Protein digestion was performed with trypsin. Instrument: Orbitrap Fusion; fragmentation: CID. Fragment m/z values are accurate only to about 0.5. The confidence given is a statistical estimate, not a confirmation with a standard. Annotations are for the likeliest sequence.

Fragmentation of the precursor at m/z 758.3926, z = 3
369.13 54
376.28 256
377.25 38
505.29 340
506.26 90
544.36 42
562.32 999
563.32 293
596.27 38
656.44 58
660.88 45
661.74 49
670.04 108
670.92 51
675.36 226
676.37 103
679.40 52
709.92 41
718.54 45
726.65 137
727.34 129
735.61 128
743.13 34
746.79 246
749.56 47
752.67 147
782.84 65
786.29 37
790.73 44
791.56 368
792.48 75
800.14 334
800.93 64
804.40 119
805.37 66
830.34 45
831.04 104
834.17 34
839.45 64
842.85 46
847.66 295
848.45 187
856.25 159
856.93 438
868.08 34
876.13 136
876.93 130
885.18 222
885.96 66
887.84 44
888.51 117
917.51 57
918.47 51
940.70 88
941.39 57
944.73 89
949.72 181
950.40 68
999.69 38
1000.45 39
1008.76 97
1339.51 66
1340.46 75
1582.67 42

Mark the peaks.
376.28 [y1], 505.29 [y2], 562.32 [y3], 675.36 [y4], 804.40 [y5], 917.51 [y6], 830.34 [y12 2+], 887.84 [y13 2+], 944.73 [y14 2+], 1008.76 [y15 2+], 735.61 [b12 2+], 800.14 [b13 2+], 885.18 [b15 2+], 949.72 [b16 2+], 544.36 [y3-H2O], 369.13 [b3-NH3], 596.27 [b5-H2O], 1339.51 [b11-NH3], 670.04 [b11-H2O 2+], 847.66 [b14-H2O 2+], 876.13 [b15-H2O 2+], 726.65 [b12-H2O 2+ or b12-NH3 2+], 856.25 [b7 or b14 2+], 752.67 [parent-H2O 3+], 377.25 [y1 13C], 506.26 [y2 13C], 563.32 [y3 13C], 676.37 [y4 13C], 805.37 [y5 13C]

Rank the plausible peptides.
QEQIDNQYHSLLELGEK(+229.16)
Assignment confidence: 0.99